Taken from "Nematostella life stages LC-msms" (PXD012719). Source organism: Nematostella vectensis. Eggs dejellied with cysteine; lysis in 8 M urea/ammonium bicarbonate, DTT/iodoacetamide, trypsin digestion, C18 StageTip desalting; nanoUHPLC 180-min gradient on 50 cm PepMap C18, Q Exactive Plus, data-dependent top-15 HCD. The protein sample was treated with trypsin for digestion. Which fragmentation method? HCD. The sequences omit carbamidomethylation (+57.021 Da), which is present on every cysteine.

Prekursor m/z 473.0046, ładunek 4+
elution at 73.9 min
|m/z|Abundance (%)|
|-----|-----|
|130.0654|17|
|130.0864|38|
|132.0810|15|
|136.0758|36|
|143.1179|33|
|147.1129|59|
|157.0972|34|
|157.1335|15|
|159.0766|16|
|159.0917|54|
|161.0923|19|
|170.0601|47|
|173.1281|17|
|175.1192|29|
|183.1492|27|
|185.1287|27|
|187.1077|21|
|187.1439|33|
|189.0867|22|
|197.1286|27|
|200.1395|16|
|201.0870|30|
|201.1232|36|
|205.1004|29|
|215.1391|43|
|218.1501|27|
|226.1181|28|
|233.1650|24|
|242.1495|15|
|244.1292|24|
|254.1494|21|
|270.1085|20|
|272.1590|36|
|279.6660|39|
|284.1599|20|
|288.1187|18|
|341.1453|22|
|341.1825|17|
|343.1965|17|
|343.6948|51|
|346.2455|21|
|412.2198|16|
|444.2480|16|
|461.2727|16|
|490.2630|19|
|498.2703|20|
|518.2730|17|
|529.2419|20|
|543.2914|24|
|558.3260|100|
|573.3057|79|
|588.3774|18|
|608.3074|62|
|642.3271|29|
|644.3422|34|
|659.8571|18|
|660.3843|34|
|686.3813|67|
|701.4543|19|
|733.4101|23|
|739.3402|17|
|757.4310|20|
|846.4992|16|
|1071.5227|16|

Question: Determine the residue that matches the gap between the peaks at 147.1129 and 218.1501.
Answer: Gap 71.0372: alanine (A), residue mass 71.0371.

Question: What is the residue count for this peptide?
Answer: 16 residues in total.

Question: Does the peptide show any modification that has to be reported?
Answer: No modification to report.

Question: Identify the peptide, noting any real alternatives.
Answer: DKWLKPDGMLFPDKAK
Conf.: almost certain

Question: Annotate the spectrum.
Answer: 558.33 -> y5, 147.11 -> y1, 159.09 -> immonium W, 279.67 -> y5²⁺, 130.09 -> y1-NH3, 201.12 -> y2-NH3, 226.12 -> b2-H2O, 218.15 -> y2, 244.13 -> b2, 543.29 -> b4, 346.25 -> y3, 270.11 -> internal-PDG, 341.18 -> internal-KPD, 200.14 -> y2-H2O, 444.25 -> y4-NH3, 461.27 -> y4, 1071.52 -> b9, 412.22 -> internal-PDKA

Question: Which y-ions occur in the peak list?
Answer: y1, y2, y3, y4 and y5.

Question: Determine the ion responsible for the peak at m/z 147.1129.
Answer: Identity of m/z 147.1129: y1 - the last residue (K), charge 1+.